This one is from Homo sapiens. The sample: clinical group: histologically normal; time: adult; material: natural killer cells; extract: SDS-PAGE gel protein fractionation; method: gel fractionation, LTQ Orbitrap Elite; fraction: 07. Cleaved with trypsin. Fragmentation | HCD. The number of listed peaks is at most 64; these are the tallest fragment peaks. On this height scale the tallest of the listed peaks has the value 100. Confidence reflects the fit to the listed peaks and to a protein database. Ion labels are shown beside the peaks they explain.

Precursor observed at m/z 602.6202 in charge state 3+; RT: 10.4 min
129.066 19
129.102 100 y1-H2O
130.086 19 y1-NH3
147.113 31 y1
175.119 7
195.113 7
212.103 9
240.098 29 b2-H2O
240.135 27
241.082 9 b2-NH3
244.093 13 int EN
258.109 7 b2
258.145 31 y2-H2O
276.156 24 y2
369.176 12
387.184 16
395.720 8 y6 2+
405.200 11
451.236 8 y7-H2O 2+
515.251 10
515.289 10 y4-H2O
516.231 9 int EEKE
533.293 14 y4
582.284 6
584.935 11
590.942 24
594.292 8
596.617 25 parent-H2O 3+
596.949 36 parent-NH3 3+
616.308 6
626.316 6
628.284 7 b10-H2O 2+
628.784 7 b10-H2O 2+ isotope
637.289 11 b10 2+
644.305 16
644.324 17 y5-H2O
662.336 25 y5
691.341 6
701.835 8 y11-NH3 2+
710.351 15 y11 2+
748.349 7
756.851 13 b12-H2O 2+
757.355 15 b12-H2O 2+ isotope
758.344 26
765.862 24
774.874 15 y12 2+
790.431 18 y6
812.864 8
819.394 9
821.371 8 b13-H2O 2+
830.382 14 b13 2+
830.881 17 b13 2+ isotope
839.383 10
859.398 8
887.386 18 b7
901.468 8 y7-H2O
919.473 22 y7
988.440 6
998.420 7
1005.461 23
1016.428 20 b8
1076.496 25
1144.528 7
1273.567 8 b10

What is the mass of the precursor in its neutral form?
First m/z − 1.00728, then × 3: 1804.839 Da.

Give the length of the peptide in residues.
Number of residues: 14.

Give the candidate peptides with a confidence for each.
{"EQENEEKEKEEKEK": "firm"}